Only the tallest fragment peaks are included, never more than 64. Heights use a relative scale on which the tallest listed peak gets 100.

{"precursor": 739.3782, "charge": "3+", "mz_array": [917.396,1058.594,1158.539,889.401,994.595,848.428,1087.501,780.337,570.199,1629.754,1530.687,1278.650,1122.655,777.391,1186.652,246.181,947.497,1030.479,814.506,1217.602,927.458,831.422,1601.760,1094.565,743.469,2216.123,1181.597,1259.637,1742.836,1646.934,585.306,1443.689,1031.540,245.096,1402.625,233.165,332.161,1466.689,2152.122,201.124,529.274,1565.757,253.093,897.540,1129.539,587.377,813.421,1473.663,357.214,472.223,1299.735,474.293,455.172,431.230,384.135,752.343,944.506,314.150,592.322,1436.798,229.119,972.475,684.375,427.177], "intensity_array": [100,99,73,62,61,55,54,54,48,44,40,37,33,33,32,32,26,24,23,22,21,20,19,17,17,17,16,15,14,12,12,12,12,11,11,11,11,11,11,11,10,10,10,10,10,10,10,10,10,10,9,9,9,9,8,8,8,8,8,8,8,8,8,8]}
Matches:
1. ADMHDPLHIGAPM(+15.99)AGVIVEVK (confidence 0.99)
Calculated mass: 2215.1129 Da | Error: -0.1 ppm | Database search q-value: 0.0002 | Protein match: Pyruvate carboxylase 1 (PYC1, P11154) | Position in protein: 1095-1115 | Taxon: Saccharomyces cerevisiae | Observed mass: 2215.113 Da | Stretches of unproven order: A1-H4, P6-L7, P12-M13, V18-E19, V20-K21
Peak identities: y2 246.181, y4 474.293, y5 587.377, y7 743.469, y8 814.506, y10 1058.594, y12 1186.652, y13 1299.735, y14 1436.798, y16 1646.934, b4 455.172, b5 570.199, b7 780.337, b8 917.396, b9 1030.479, b10 1087.501, b11 1158.539, b13 1402.625, b14 1473.663, b15 1530.687, b16 1629.754, b17 1742.836, y3-18 357.214, y9-64 897.540, y9-17 944.506, y10-64 994.595, y12-64 1122.655, b15-64 1466.689, b16-64 1565.757, a4 427.177, a7 752.343, a8 889.401, a16 1601.760, parent 2216.123, internal VE-28 201.124, internal VE 229.119, internal PM(+15.99) 245.096, internal HD 253.093, internal DMH 384.135, internal PM(+15.99)AGV 472.223, internal PM(+15.99)AGVI 585.306

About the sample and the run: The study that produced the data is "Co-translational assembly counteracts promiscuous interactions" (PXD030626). Source organism: Saccharomyces cerevisiae. Experimental condition: material: affinity pull-down eluate. For digestion, trypsin was used. Mass spectrometer used: Orbitrap Fusion Lumos. Charge deconvolution was applied to those fragments whose charge was readable.